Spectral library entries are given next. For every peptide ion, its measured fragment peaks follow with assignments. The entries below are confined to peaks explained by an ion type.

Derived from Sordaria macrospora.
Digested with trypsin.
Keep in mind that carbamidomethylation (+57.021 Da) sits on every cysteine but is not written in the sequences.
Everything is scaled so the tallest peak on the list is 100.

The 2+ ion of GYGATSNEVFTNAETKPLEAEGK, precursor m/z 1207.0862
204.135	11	y2
278.114	9	b3
315.167	3	y3-H2O
333.178	7	y3
404.214	21	y4
432.181	6	b5-H2O
450.198	3	b5
515.244	2	y5-H2O
519.223	3	b6-H2O
533.257	12	y5
537.233	3	b6
634.250	3	b7-NH3
725.379	3	y7-H2O
743.395	100	y7
762.297	4	b8-H2O
763.298	8	b8-NH3
780.324	7	b8
861.376	4	b9-H2O
862.369	12	b9-NH3
871.486	13	y8
879.384	8	b9
972.539	26	y9
1026.463	3	b10
1101.578	17	y10
1172.616	18	y11
1198.584	17	precursor-NH3^2+
1286.660	14	y12
1287.674	18	y12 M+1
1387.706	44	y13
1424.600	3	b14-NH3
1516.766	4	y14-H2O
1517.758	9	y14-NH3
1534.787	32	y14
1633.857	24	y15
1876.944	12	y17
1963.934	9	y18
2009.965	8	b19
2080.997	4	b20
2210.063	3	b21
Estimated probability: 0.99

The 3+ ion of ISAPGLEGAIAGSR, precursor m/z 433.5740
102.055	17	immonium E
129.066	2	internal-GA
155.081	10	internal-PG
157.134	6	internal-AI-CO
158.093	4	y1-NH3
173.129	4	a2
175.119	13	y1
183.112	8	b2-H2O
185.129	4	internal-AI
201.123	3	b2
226.118	2	internal-APG
242.149	3	internal-GAI
245.124	2	y2-NH3
252.150	5	y5^2+
254.150	6	b3-H2O
262.151	3	y2
268.165	11	internal-PGL
302.145	5	y3-NH3
319.172	46	y3
369.211	2	b4
373.183	4	y4-NH3
390.209	100	y4
397.209	12	internal-PGLE
408.224	12	b5-H2O
426.234	13	b5
454.226	6	internal-PGLEG
503.293	45	y5
511.320	2	a6
514.281	7	y11^2+
521.306	4	b6-H2O
525.266	9	internal-PGLEGA
539.318	8	b6
574.329	9	y6
631.352	39	y7
707.370	5	b8-H2O
725.384	10	b8
742.387	3	y8-H2O
760.394	12	y8
768.421	2	a9
778.410	5	b9-H2O
796.418	9	b9
873.480	2	y9
930.496	4	y10
Estimated probability: 0.99

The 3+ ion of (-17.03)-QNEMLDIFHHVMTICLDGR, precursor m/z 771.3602
175.119	22	y1
226.082	14	b2
232.141	52	y2
327.129	8	a3
338.098	18	b3-NH3
347.169	7	y3
355.124	100	b3
460.255	9	y4
486.163	28	b4
599.254	6	b5
601.290	12	y10^2+
620.284	27	y5
669.822	9	y11^2+
733.364	18	y6
799.896	12	y13^2+
834.411	39	y7
857.409	30	y14^2+
913.957	24	y15^2+
965.454	87	y8
979.489	7	y16^2+
1064.516	44	y9
1201.581	58	y10
1248.530	12	b10
1485.707	18	y12
Estimated probability: 0.99

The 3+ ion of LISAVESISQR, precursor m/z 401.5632
84.044	8	immonium E-H2O
86.097	82	immonium L/I
102.055	18	immonium E
131.082	5	internal-SA-CO
143.117	3	internal-AV-CO
158.092	2	y1-NH3
159.077	9	internal-SA
171.113	1	internal-AV
173.128	15	internal-IS-CO
175.119	17	y1
195.608	2	y3^2+
199.181	33	a2
201.124	7	internal-IS
216.098	6	internal-SQ
227.175	15	b2
229.118	5	internal-VE
240.134	3	internal-SAV-H2O
254.151	4	internal-ISA-H2O
258.145	12	internal-SAV
272.159	3	internal-ISA
296.196	6	b3-H2O
298.138	2	internal-VES-H2O
300.156	1	internal-AVE
303.177	7	y2
314.206	5	b3
316.150	2	internal-VES
367.234	14	b4-H2O
371.229	10	internal-ISAV
373.182	6	y3-NH3
385.244	8	b4
387.187	3	internal-SAVE
390.209	100	y3
456.319	2	a5
466.305	1	b5-H2O
484.311	5	b5
503.293	20	y4
572.313	4	y5-H2O
590.326	44	y5
701.356	19	y6-H2O
719.368	18	y6
800.424	3	y7-H2O
818.436	4	y7
Estimated probability: 0.99

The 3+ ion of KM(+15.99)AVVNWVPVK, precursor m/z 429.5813
129.102	41	y1-H2O
130.086	15	y1-NH3
147.113	51	y1
159.091	53	immonium W
246.181	18	y2
318.148	8	internal-M(+15.99)AV
343.234	100	y3
382.245	4	b4-CH4SO
442.303	17	y4
446.242	39	b4
545.313	17	b5
595.356	6	b6-CH4SO
628.377	6	y5
659.353	18	b6
742.421	6	y6
845.428	4	b7
Estimated probability: 0.99